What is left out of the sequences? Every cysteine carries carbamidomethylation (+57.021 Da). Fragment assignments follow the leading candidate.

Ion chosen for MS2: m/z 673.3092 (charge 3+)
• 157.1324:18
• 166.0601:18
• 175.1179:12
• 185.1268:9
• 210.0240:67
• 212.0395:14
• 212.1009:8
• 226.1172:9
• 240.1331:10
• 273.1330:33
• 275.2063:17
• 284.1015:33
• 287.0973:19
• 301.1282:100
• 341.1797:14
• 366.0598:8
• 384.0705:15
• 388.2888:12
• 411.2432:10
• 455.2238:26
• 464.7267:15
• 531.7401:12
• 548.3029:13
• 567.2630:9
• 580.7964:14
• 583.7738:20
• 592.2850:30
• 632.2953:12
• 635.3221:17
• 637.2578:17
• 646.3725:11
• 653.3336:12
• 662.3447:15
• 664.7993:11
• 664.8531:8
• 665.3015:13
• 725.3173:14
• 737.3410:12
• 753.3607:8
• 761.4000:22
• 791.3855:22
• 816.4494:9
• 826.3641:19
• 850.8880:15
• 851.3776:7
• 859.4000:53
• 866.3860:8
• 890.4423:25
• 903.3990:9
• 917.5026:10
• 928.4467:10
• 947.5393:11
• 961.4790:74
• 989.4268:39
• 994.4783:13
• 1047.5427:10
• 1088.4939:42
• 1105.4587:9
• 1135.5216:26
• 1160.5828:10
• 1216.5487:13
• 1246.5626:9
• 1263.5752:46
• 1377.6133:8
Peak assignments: 737.3410: y6, 866.3860: y7 +E, 994.4783: y8 +K, 583.7738: y10++ +GD, 1263.5752: y11 +P, 632.2953: y11++, 1377.6133: y12 +N, 753.3607: y13++ +K, 859.4000: y15++ +PD, 301.1282: b2 +YH, 1246.5626: y11-NH3, 850.8880: y15-NH3++, 1135.5216: b10-NH3, 273.1330: a2, 341.1797: int PDK, 455.2238: int PDKN
Best match: YHPDKNPGDKEAEENFK
ID confidence: 99%
Error: -5.9 ppm
Bond coverage: 8 of 16
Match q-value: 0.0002
From protein: Chaperone protein DnaJ (dnaJ, A5F9S3)
Location: 31-47
Taxon: Flavobacterium johnsoniae
Order taken from the database: Y1-H2, P3-D4, G8-D9, A12-K17

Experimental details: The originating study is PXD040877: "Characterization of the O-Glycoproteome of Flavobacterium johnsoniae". Source organism: Flavobacterium johnsoniae UW101. Sample details: strain: UW101; material: soluble fraction; extract: SDS-PAGE gel bands, trypsin digest. Digestion protease: trypsin. Acquired on Orbitrap Fusion Lumos.